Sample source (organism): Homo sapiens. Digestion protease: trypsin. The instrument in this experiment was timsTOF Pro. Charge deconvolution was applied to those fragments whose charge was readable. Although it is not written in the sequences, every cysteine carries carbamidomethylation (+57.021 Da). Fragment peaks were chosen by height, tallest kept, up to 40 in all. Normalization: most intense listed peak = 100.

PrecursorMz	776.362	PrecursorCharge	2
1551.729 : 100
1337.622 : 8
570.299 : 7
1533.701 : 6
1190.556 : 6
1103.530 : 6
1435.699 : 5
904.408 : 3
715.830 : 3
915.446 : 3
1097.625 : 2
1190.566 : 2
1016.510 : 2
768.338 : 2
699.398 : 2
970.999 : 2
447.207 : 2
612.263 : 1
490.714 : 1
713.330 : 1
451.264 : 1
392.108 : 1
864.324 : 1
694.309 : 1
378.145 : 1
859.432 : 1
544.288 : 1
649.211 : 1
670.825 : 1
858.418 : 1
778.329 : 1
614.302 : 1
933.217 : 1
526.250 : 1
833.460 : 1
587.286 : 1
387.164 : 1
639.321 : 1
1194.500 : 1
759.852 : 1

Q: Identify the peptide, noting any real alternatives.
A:
#1 DVFSSTGCKPNPSR | 99%

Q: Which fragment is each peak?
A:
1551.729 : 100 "p"
1337.622 : 8 "y12"
570.299 : 7 "y5"
1533.701 : 6 "unknown"
1190.556 : 6 "y11"
1103.530 : 6 "y10"
1435.699 : 5 "unknown"
904.408 : 3 "unknown"
715.830 : 3 "unknown"
915.446 : 3 "y8"
1097.625 : 2 "unknown"
1190.566 : 2 "unknown"
1016.510 : 2 "y9"
768.338 : 2 "unknown"
699.398 : 2 "unknown"
970.999 : 2 "unknown"
447.207 : 2 "unknown"
612.263 : 1 "unknown"
490.714 : 1 "unknown"
713.330 : 1 "unknown"
451.264 : 1 "unknown"
392.108 : 1 "unknown"
864.324 : 1 "unknown"
694.309 : 1 "b7"
378.145 : 1 "unknown"
859.432 : 1 "unknown"
544.288 : 1 "unknown"
649.211 : 1 "unknown"
670.825 : 1 "unknown"
858.418 : 1 "y7"
778.329 : 1 "unknown"
614.302 : 1 "unknown"
933.217 : 1 "unknown"
526.250 : 1 "unknown"
833.460 : 1 "unknown"
587.286 : 1 "unknown"
387.164 : 1 "unknown"
639.321 : 1 "unknown"
1194.500 : 1 "unknown"
759.852 : 1 "unknown"

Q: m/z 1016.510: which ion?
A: The ion observed at m/z 1016.510 is y9. It represents the last 9 residues (TGCKPNPSR), charge 1+.

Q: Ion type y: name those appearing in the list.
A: y5, y7, y8, y9, y10, y11 and y12.

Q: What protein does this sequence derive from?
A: Thromboxane-A synthase (TBXAS1, P24557), residues 302 to 315.